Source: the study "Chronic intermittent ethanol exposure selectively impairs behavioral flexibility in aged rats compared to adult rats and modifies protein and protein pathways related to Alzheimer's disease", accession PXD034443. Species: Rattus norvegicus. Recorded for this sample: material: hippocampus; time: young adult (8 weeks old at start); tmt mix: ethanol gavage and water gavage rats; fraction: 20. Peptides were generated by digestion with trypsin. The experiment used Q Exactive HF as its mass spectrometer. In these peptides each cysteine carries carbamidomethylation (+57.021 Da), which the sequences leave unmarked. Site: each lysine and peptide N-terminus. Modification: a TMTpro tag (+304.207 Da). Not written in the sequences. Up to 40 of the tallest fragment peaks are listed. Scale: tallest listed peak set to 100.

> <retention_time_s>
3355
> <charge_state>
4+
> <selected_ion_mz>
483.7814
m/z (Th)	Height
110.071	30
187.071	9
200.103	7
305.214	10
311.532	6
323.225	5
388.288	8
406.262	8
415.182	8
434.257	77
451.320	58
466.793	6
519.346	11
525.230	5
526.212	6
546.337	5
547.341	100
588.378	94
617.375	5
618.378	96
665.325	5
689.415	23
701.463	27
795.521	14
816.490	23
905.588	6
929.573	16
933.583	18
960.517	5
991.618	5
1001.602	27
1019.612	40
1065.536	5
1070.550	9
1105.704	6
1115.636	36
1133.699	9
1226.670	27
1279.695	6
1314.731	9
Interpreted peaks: 451.320: y1 +K; 588.378: y2 +H; 701.463: y3 +L; 816.490: y4 +D; 929.573: y5 +L; 1115.636: y7 +GE; 1314.731: y9 +AQ; 434.257: b1 +E; 547.341: b2 +L; 618.378: b3 +A; 689.415: b4 +A; 1226.670: y8-NH3; 406.262: a1; 519.346: a2; 187.071: int GE; 200.103: int AQ; 415.182: int GELD; 110.071: imm H; 305.214: whole tag
Sequences that fit: {"ELAAQGELDLHK": 0.99}
Modified residues: only the fixed ones | Elemental formula: C73[13C]14H144N18[15N]4O26 | Matched intensity: 77% | Bonds covered: 10 of 11 | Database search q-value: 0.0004 | Precursor neutral mass: 1931.096 Da | Order taken from the database: G6-E7